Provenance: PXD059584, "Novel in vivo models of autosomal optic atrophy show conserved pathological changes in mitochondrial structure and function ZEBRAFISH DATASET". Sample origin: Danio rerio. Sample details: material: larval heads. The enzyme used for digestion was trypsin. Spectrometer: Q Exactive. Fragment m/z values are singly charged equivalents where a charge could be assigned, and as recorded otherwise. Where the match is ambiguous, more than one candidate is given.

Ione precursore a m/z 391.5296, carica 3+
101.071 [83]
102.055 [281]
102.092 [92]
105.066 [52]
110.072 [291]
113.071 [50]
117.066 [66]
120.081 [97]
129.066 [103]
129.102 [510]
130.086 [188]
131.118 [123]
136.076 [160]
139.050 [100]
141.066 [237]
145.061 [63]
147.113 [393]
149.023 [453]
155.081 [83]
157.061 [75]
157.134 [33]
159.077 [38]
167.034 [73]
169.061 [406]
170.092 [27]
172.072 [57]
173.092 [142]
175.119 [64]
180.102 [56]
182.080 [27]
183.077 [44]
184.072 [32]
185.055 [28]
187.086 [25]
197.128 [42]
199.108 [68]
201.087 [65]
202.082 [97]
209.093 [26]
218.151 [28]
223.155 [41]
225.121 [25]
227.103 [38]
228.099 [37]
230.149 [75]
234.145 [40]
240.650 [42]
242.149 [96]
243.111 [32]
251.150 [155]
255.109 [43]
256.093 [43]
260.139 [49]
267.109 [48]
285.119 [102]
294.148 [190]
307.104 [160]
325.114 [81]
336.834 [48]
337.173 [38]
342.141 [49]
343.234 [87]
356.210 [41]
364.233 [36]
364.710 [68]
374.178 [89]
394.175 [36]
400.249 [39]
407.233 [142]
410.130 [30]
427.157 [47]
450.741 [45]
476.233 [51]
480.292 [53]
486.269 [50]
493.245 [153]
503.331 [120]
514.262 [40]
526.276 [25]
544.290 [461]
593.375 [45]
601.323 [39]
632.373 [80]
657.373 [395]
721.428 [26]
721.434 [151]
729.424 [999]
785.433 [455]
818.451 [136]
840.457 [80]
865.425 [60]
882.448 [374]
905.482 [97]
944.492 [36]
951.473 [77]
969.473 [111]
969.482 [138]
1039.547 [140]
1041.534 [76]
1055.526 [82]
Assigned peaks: 102.06: a1 | 110.07: imm. H | 129.10: y1-H2O | 130.09: y1-NH3 | 147.11: y1 | 159.08: a2 | 169.06: b2-H2O | 230.15: y2-CH4SO | 242.15: int GAL | 243.11: int NGA | 256.09: b3-H2O | 294.15: y2 | 343.23: y3-CH4SO | 364.23: int LHL | 364.71: y6²⁺ | 407.23: y3 | 427.16: b5-H2O | 480.29: y4-CH4SO | 526.28: y4-H2O | 544.29: y4 | 593.38: y5-CH4SO | 657.37: y5 | 721.43: y7-CH4SO | 785.43: y7 | 882.45: y8-NH3 | 969.48: y9-NH3
Assignment: EGSNGALHLM(ox)K (0.99)
Elemental formula: C48H81N15O17S
Calculated monoisotopic mass: 1171.5656 Da
Mass error: +1.2 ppm
Intensity explained: 44%
Bonds covered: 7 of 10
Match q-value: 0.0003
From protein: Periostin (postnb, A0A0R4IS83)
Protein positions: 479-489
Order not shown by the fragments: E1-N4